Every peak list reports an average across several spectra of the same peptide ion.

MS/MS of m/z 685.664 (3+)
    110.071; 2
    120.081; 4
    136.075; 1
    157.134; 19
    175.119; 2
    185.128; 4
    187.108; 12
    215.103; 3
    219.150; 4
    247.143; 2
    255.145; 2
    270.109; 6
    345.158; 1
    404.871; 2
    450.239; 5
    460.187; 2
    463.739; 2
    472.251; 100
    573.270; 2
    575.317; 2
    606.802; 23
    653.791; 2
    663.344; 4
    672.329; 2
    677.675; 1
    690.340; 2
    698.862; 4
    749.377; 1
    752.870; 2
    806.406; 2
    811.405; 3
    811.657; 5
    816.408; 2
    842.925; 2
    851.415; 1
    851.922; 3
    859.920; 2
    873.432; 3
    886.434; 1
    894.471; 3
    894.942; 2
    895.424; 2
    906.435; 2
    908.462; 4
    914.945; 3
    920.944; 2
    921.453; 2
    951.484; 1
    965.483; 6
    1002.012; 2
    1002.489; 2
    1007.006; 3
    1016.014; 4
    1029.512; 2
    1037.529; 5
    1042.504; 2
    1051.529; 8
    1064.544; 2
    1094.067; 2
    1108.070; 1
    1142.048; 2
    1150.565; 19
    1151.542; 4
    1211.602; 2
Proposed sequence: DVSNGENKPLSDLPFHTAN
P(correct): 60%
Competing matches: other, 40%
Fragment ions: 110.071 [imm H] | 120.081 [imm F] | 187.108 [a2] | 215.103 [b2] | 811.405 [y15-18^2+] | 920.944 [y17^2+] | 921.453 [y17^2+ M+1] | 1037.529 [b10-17] | 1211.602 [y11]

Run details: Taxon: Escherichia coli. Fragmentation type: HCD.